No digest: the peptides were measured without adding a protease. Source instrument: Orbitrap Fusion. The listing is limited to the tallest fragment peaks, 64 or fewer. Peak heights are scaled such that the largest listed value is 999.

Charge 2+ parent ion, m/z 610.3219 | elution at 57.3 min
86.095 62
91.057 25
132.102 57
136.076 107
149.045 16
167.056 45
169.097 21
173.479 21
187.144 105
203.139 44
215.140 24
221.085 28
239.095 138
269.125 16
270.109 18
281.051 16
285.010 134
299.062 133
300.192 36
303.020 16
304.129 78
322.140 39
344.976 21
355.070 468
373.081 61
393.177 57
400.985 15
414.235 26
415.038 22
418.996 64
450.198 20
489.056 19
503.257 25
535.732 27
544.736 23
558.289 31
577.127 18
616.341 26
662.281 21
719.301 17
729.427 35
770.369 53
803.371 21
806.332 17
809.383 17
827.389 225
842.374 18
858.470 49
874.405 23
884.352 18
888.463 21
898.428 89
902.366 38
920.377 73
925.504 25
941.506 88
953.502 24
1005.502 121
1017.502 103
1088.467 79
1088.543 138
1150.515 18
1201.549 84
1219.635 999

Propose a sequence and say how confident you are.
TLM[+15.9949]ELRGAEAL [0.99]

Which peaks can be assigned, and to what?
1219.635 = p+, 1088.543 = b10+, 1005.502 = y9+, 187.144 = a2+, 1017.502 = b9+, 941.506 = y9-CH4SO+, 86.095 = Imm-L/I, 132.102 = y1+, 858.470 = y8+, 203.139 = y2+, 729.427 = y7+, 616.341 = y6+, 503.257 = y9++, 953.502 = b9-CH4SO+, 215.140 = b2+, 888.463 = b8+

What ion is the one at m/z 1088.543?
The ion b10+ accounts for m/z 1088.543: the first 10 residues (TLMELRGAEA), charge 1+.

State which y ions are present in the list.
y1, y2, y6, y7, y8 and y9.

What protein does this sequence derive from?
Plasma membrane calcium-transporting ATPase 3 (ATP2B3, Q16720), residues 36 to 46.